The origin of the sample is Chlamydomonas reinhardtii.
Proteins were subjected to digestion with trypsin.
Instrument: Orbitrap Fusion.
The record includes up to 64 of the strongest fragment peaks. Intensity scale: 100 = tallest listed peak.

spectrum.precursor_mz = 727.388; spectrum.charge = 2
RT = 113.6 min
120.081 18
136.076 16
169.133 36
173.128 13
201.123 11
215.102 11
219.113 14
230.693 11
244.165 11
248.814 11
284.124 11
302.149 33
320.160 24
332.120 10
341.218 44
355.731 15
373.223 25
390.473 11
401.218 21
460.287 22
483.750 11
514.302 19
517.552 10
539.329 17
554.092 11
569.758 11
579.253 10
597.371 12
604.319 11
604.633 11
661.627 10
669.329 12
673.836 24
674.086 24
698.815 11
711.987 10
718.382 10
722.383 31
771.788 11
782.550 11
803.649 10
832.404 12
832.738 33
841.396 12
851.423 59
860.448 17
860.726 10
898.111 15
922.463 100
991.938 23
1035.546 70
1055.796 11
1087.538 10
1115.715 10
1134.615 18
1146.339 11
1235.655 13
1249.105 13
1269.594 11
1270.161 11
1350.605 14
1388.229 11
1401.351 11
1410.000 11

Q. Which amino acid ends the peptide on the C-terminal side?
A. Arginine, written R.

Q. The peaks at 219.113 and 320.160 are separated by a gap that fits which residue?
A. The gap is 101.047, which matches threonine (T), residue mass 101.048.

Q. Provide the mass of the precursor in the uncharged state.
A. 1452.761 Da, i.e. (m/z − 1.00728) × 2.

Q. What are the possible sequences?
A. FATVLAEFDAITR
Reliability: 0.99

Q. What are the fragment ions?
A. y4+ = 460.287, y6+ = 722.383, y7+ = 851.423, y8+ = 922.463, y9+ = 1035.546, y10+ = 1134.615, y11+ = 1235.655, b2+ = 219.113, b3+ = 320.160, b3-H2O+ = 302.149, b4-H2O+ = 401.218, b5-H2O+ = 514.302, precursor-H2O++ = 718.382, immonium F = 120.081

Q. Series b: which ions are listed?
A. b2 and b3.